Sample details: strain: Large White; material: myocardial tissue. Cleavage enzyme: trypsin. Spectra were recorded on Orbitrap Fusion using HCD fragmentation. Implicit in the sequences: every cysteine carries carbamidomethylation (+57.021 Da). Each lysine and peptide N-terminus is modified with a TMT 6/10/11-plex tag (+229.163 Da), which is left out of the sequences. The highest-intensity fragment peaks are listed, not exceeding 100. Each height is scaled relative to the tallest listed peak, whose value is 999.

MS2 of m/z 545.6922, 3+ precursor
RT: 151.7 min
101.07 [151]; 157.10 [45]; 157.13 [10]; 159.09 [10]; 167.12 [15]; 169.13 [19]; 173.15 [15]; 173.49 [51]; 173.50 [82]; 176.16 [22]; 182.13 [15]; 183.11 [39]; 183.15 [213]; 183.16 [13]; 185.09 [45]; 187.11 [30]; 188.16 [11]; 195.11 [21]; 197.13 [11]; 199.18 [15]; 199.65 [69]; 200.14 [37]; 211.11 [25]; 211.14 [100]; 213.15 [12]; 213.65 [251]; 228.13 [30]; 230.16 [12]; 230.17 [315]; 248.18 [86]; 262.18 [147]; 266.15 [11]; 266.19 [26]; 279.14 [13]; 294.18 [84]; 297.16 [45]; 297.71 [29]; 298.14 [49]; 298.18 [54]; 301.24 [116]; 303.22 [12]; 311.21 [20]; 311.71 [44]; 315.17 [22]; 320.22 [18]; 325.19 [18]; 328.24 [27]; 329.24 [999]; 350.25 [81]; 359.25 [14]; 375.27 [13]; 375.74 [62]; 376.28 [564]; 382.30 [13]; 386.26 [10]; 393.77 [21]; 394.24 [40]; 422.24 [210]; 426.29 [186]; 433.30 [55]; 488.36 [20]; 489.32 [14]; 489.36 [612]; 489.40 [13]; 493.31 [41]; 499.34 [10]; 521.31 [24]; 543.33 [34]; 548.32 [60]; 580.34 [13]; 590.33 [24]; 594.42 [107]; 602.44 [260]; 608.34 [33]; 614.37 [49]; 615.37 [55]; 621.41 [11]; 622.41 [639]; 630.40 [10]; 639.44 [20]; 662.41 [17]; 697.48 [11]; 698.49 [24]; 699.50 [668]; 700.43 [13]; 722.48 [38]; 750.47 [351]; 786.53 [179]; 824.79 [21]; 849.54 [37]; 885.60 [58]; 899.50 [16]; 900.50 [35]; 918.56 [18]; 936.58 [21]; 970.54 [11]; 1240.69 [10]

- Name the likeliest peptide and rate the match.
    VPPVQVSPLIK [0.99]

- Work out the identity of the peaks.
  101.07 Q immonium | 157.10 int(SP-CO) | 167.12 int(PP-CO) | 169.13 int(PV-CO) | 183.15 int(PL-CO) | 185.09 int(SP) | 187.11 int(VS) | 195.11 int(PP) | 197.13 int(PV) | 200.14 int(VQ-CO) | 211.14 int(PL) | 228.13 int(VQ) | 230.17 intact tag | 294.18 int(PPV) | 297.16 int(QVS-H2O) | 298.18 int(SPL) | 301.24 a1 | 315.17 int(QVS) | 325.19 int(PVQ) | 329.24 b1 | 350.25 y4++ | 359.25 y1-NH3 | 376.28 y1 | 393.77 y5++ | 422.24 int(PPVQ) | 426.29 b2 | 489.36 y2 | 521.31 int(PPVQV) | 594.42 a4 | 602.44 y3 | 608.34 int(PPVQVS) | 622.41 b4 | 699.50 y4 | 722.48 a5 | 750.47 b5 | 786.53 y5 | 849.54 b6 | 885.60 y6 | 918.56 b7-H2O | 936.58 b7

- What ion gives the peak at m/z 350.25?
  Peak at m/z 350.25, assigned y4++: the last 4 residues (PLIK), charge 2+.

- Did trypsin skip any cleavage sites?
  No missed cleavages.

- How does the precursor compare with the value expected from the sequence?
  The error is +0.7 ppm, given a calculated m/z of 545.6918.

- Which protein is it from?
  ATP synthase F(0) complex subunit e, mitochondrial (ATP5ME, Q9MYT8), residues 2 to 12.